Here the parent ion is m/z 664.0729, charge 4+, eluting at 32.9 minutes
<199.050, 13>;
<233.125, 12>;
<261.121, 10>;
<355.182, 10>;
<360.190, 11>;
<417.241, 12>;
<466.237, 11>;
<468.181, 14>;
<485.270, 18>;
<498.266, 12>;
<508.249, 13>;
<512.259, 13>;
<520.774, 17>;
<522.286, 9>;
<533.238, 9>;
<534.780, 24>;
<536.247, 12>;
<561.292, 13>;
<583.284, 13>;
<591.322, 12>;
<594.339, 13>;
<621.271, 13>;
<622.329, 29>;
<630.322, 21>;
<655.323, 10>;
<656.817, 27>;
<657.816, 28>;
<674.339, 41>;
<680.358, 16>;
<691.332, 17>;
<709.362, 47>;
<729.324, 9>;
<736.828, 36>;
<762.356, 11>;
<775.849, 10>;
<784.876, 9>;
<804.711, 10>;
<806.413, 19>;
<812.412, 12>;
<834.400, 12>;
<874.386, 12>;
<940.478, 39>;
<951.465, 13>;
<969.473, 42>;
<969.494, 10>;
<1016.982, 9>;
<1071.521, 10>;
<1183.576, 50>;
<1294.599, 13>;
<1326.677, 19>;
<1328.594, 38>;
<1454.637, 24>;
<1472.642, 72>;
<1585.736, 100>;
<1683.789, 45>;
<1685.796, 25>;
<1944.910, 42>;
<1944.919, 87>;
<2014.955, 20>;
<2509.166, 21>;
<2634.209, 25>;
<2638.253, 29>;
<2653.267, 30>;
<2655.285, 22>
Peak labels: {"y3 +LER": 417.241, "y5 +GS": 561.292, "y7 +HN": 812.412, "y11": 1183.576, "y12++ +E": 656.817, "y13 +C[Carbamidomethyl]": 1472.642, "y13++": 736.828, "y14 +I": 1585.736, "y17 +PYV": 1944.919, "y22+++": 804.711, "b5": 485.270, "b6 +H": 622.329, "b7 +S": 709.362, "b7++": 355.182, "b8 +P": 806.413, "b9 +Y": 969.473, "b10++ +V": 534.780, "b11++ +I": 591.322, "y11-H2O++": 583.284, "y12-H2O": 1294.599, "y13-H2O": 1454.637, "y15-NH3++": 834.400, "y18-NH3": 2014.955, "b9-H2O": 951.465, "p": 2653.267, "int PY": 261.121, "int PYV": 360.190}
Assignment: KIGADHSPYVIC[Carbamidomethyl]ELSGNHNGSLER
ID confidence: very high
Modifications: carbamidomethylation on C12
Monoisotopic mass: 2652.2714 Da
Error: -3.4 ppm
Share of listed intensity explained: 53%
Cleavages seen: 13 of 23
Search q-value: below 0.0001
Protein's organism: Caulobacter vibrioides
Measured neutral mass: 2652.262 Da
Stretches of unproven order: K1-I2, G3-D5, L14-N17, H18-N19, G20-S21, L22-R24

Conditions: The biological material was derived from Caulobacter vibrioides NA1000. Conditions of this sample: strain: NA1000; material: whole cells. The proteins had been digested by trypsin. Instrument: timsTOF Pro.